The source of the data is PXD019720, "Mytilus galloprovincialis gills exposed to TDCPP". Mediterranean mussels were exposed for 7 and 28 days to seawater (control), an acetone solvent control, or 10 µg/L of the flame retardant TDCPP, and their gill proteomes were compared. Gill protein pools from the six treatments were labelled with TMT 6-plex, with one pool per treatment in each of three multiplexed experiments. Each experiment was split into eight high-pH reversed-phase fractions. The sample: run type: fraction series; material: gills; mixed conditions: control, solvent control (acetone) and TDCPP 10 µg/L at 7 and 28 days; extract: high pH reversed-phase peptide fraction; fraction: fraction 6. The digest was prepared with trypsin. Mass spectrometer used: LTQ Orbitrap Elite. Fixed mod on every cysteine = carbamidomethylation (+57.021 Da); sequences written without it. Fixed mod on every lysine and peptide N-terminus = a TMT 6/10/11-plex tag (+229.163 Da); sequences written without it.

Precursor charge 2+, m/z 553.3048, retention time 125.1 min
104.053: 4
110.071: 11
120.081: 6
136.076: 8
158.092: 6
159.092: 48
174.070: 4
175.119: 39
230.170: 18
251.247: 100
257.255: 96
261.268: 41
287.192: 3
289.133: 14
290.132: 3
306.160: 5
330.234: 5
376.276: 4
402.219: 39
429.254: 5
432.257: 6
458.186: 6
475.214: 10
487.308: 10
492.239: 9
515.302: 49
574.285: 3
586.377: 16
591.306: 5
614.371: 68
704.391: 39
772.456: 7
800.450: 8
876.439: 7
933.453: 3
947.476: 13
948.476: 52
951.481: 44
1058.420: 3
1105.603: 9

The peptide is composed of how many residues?
Residues: 7.

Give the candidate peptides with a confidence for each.
1) GDLVWMR: 99%

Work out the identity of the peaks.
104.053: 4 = immonium M
110.071: 11 = none
120.081: 6 = none
136.076: 8 = none
158.092: 6 = y1-NH3
159.092: 48 = immonium W
174.070: 4 = none
175.119: 39 = y1
230.170: 18 = whole tag
251.247: 100 = none
257.255: 96 = none
261.268: 41 = none
287.192: 3 = b1
289.133: 14 = y2-NH3
290.132: 3 = none
306.160: 5 = y2
330.234: 5 = none
376.276: 4 = none
402.219: 39 = b2
429.254: 5 = none
432.257: 6 = none
458.186: 6 = none
475.214: 10 = y3-NH3
487.308: 10 = a3
492.239: 9 = y3
515.302: 49 = b3
574.285: 3 = y4-NH3
586.377: 16 = a4
591.306: 5 = y4
614.371: 68 = b4
704.391: 39 = y5
772.456: 7 = a5
800.450: 8 = b5
876.439: 7 = none
933.453: 3 = none
947.476: 13 = none
948.476: 52 = none
951.481: 44 = none
1058.420: 3 = none
1105.603: 9 = precursor

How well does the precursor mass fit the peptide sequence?
Against the calculated m/z of 553.3049, the error is -0.2 ppm.

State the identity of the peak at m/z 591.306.
m/z 591.306 represents y4, namely the last 4 residues (VWMR), charge 1+.

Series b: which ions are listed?
b1, b2, b3, b4 and b5.

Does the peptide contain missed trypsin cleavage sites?
None were missed.